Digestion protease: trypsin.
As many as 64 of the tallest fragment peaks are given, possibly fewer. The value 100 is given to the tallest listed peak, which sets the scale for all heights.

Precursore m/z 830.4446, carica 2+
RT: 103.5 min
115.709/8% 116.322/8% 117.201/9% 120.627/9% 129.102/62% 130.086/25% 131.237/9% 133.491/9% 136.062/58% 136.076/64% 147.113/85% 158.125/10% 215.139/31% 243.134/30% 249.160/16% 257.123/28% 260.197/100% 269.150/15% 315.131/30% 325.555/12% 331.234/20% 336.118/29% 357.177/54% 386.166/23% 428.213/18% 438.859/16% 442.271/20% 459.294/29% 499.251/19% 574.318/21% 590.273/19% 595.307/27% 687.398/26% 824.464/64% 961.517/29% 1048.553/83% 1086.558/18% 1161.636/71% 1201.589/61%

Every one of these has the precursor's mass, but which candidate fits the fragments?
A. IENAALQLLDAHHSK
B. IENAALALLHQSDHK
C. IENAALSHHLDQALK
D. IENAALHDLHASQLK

IENAALSHHLDQALK (C).

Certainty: firm
Ions assigned: y1-H2O = 129.102 | y1-NH3 = 130.086 | y1 = 147.113 | a2 = 215.139 | b2 = 243.134 | NAA internal = 257.123 | y2 = 260.197 | ENA internal = 315.131 | y3 = 331.234 | b3 = 357.177 | ENAA internal = 386.166 | b4 = 428.213 | y4-NH3 = 442.271 | y4 = 459.294 | b5 = 499.251 | y5 = 574.318 | b6-NH3 = 595.307 | y6 = 687.398 | y7 = 824.464 | y8 = 961.517 | y9 = 1048.553 | b10 = 1086.558 | y10 = 1161.636 | b11 = 1201.589